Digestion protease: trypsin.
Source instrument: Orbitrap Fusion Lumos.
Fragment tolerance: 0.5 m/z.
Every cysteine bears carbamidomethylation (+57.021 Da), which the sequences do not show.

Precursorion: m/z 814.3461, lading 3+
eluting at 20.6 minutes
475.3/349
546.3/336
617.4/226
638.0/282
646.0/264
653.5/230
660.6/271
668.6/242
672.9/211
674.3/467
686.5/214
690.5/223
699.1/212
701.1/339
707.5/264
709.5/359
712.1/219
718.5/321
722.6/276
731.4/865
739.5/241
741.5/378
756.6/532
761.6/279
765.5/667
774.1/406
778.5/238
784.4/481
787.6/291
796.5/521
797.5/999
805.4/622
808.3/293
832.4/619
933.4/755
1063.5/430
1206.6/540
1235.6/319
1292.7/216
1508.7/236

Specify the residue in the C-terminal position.
It is arginine (R).

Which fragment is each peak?
475.3 y5, 546.3 y6 +A, 617.4 y7 +A, 674.3 y8 +G, 731.4 y9 +G, 832.4 y10 +T, 933.4 y11 +T, 1206.6 y14 +GSE, 718.5 b7, 1063.5 b10 +SEE, 1235.6 b12 +TA, 1292.7 b13 +G, 690.5 b14(2+) +S, 1508.7 b15 +E, 638.0 b13-18(2+), 796.5 b16-18(2+), 805.4 b8 or b16(2+), 808.3 precursor-18(3+)

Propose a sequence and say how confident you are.
MRDGSNGSEETAGSETTGGAAGADGR, confident

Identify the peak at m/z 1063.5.
The ion at m/z 1063.5 is b10, corresponding to the first 10 residues (MRDGSNGSEE), charge 1+.

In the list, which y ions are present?
y5, y6, y7, y8, y9, y10, y11 and y14.

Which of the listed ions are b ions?
b7, b10, b12, b13, b14 and b15.

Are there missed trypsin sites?
1 left uncut: after R2.